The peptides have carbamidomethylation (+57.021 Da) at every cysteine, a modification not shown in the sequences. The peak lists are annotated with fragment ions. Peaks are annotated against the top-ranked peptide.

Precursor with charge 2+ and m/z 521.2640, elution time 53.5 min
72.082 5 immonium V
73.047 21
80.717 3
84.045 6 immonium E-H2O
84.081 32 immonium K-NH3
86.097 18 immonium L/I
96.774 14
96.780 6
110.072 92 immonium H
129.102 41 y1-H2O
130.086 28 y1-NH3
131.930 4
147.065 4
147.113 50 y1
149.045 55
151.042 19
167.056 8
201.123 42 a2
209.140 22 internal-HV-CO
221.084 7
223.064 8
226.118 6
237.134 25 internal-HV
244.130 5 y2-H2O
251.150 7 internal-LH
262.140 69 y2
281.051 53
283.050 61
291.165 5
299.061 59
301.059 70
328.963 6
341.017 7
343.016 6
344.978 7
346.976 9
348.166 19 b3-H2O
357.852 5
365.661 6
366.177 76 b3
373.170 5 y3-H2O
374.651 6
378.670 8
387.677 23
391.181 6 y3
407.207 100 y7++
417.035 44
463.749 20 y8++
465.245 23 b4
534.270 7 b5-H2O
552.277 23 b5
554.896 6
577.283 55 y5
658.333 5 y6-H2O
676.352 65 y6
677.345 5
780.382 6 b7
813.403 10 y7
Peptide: DLHVSVEDK
Probability: 0.99
Monoisotopic mass: 1040.5138 Da | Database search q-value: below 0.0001 | Source protein: Probable ATP-dependent transporter SufC (sufC, P77499) | Residues: 6-14 | Species: Escherichia coli | Observed mass: 1040.513 Da | Order not fixed by the main ion series: none

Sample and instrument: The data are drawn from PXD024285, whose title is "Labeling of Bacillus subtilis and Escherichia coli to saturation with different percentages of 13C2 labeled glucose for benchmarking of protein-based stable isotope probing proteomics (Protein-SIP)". The study's record names Escherichia coli and Bacillus subtilis subsp. subtilis 6051-HGW. Experimental condition: strain: K12; material: cells; medium: M9 minimal medium with glucose; treatment: glucose-2-13C labeling; dose: 0% 13C2 glucose (natural abundance). Digestion protease: trypsin. Instrument and fragmentation method: Q Exactive Plus, HCD.